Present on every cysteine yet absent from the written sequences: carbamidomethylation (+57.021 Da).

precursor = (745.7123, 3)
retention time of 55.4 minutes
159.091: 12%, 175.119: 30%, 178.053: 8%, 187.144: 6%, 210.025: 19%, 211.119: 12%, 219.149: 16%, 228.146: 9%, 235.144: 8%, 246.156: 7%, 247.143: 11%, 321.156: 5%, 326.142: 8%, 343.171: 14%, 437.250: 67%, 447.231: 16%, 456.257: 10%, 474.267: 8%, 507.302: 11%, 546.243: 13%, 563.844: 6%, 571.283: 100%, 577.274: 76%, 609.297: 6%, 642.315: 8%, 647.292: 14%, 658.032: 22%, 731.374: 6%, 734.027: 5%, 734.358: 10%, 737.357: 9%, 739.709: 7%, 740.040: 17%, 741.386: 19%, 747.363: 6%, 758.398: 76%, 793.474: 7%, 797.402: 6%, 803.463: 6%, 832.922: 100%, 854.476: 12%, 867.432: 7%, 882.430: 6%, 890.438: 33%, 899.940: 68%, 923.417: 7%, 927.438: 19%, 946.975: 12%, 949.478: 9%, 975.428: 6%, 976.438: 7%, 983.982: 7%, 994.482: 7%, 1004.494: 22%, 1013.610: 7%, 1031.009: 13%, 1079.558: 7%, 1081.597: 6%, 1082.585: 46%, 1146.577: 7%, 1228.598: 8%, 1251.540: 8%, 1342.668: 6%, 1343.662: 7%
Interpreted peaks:
y1: 175.119
b2-NH3: 211.119
b2: 228.146
y2-NH3: 321.156
b3-NH3: 326.142
b3: 343.171
y3: 437.250
y7^2+: 447.231
b4: 456.257
b5: 571.283
y9^2+: 577.274
y5: 609.297
b6: 642.315
y6: 737.357
prec-H2O^3+: 739.709
prec-NH3^3+: 740.040
b7: 741.386
y13^2+: 797.402
y14^2+: 832.922
b8: 854.476
y15^2+: 890.438
b16^2+: 899.940
y16^2+: 946.975
b17^2+: 949.478
y17^2+: 1004.494
b18^2+: 1031.009
b10: 1082.585
y10-NH3: 1251.540
b12: 1342.668
b12 13C: 1343.662
Peptide: ARDIN(+0.98)AVLIDMERQGDVYR (very high)
Calculated monoisotopic mass: 2234.1114 Da | Source protein: Double-stranded RNA-specific adenosine deaminase (ADAR, P55265) | Protein positions: 327-345 | Observed mass: 2234.115 Da | Stretches of unproven order: A1-R2, I9-D10, M11-E12, G15-D16

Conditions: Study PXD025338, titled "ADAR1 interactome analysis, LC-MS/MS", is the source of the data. Biological source: Homo sapiens. Recorded for this sample: strain: HEK-293T; material: cells. Digestion protease: trypsin. Fragmentation was carried out by HCD, with Q Exactive as the instrument.